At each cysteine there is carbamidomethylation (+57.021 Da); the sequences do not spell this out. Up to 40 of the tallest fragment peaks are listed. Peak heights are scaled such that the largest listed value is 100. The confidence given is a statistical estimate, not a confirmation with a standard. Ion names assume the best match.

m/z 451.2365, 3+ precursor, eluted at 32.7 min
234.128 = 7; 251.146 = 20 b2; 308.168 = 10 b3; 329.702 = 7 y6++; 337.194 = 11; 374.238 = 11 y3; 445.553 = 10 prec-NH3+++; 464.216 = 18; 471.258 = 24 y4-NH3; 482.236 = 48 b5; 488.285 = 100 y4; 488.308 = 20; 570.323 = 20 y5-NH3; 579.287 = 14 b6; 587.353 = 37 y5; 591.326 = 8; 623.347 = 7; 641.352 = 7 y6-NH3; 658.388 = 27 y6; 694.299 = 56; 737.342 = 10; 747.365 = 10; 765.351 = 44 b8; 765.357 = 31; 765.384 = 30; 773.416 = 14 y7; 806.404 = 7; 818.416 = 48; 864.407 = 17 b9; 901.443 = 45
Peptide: IHGSSPDAVNLNK, 0.99
Modified residues: none
Molecular formula: C57H94N18O20
Precursor error: -1.1 ppm
Bond coverage: 8 of 12
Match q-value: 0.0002
Protein: RAB27B member RAS oncogene family (D915_005140, A0A2H1CCH9)
Location: 205-217
Order not fixed by the main ion series: I1-H2, L11-K13

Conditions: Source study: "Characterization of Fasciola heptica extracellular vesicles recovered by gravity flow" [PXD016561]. The specimen is from Fasciola hepatica. Experimental condition: material: extracellular vesicles from excretory-secretory products; time: adult stage, 5 h culture; extract: gravity flow dialysis isolation. Protease: trypsin.